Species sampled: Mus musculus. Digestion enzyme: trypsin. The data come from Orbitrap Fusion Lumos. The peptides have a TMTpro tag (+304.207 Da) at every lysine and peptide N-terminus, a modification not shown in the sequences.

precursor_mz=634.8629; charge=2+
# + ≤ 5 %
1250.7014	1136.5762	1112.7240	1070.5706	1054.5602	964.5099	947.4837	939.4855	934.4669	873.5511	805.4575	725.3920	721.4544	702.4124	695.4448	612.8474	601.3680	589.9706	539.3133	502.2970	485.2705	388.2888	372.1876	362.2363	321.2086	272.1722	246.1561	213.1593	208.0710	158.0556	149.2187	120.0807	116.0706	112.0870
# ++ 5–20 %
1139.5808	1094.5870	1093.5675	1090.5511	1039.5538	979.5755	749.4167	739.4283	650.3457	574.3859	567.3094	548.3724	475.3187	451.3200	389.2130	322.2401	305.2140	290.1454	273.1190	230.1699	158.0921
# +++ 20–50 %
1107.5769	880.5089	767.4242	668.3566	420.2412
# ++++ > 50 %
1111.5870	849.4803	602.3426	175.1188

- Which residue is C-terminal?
  That is arginine (R).

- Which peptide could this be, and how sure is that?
  DFTVLVDR (99%)

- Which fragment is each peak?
  y1+ = 175.1188; y2+ = 290.1454; y3+ = 389.2130; y4+ = 502.2970; y5+ = 601.3680; y6+ = 702.4124; y7+ = 849.4803; b1+ = 420.2412; b2+ = 567.3094; b3+ = 668.3566; b4+ = 767.4242; b5+ = 880.5089; b6+ = 979.5755; y1-NH3+ = 158.0921; y2-NH3+ = 273.1190; y3-NH3+ = 372.1876; y4-NH3+ = 485.2705; b3-H2O+ = 650.3457; b4-H2O+ = 749.4167; a2+ = 539.3133; a4+ = 739.4283; int. VL = 213.1593; imm(R-NH3) = 112.0870; imm(F) = 120.0807; tag ion = 305.2140

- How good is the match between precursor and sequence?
  The mass error is +1.2 ppm, as the calculated m/z is 634.8621.

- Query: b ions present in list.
  b1, b2, b3, b4, b5 and b6.

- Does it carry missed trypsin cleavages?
  Missed sites: 0.